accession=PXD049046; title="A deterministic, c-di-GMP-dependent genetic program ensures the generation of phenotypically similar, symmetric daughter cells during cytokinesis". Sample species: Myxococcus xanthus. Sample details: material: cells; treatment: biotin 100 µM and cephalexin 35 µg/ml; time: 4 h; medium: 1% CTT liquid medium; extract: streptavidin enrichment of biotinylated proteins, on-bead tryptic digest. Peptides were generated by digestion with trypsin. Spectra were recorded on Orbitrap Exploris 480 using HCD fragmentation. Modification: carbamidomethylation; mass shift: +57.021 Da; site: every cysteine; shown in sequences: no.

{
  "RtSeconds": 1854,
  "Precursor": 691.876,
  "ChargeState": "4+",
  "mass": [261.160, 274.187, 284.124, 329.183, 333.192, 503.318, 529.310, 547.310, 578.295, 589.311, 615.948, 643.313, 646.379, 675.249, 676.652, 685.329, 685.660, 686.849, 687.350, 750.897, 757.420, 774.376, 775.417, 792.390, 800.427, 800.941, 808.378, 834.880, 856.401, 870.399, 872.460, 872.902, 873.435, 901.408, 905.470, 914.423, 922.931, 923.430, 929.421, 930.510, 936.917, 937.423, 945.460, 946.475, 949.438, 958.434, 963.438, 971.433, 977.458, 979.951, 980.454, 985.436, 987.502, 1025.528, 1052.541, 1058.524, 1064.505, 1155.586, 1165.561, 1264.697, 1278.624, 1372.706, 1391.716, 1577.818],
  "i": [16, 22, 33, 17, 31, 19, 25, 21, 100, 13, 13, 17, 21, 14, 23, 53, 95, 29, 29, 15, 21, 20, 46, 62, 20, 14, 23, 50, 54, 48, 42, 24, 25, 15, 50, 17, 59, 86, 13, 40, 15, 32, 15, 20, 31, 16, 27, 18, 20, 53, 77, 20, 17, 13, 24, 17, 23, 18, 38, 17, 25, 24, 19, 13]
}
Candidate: LREYETIFLVKPDLTDDNVDKLK - 0.90
Chemical formula: C125H202N30O40; Monoisotopic mass: 2763.4695 Da; Matched intensity: 18%; Order not fixed by the main ion series: L1-T6, P12-T15, D16-V19, D20-K23
Matched peaks:
- 503.318: y4
- 686.849: y12²⁺
- 750.897: y13²⁺
- 774.376: b6-H2O
- 792.390: b6
- 800.427: y14²⁺
- 905.470: b7
- 930.510: y16²⁺
- 946.475: y8
- 1052.541: b8
- 1264.697: b10
- 1372.706: y12
Probable co-eluting peptide: MKDQAIVCNIGHFDNEIEVASLEK (4+, m/z 690.84): y5 547.310, y6 646.379, b6 687.350, y7 775.417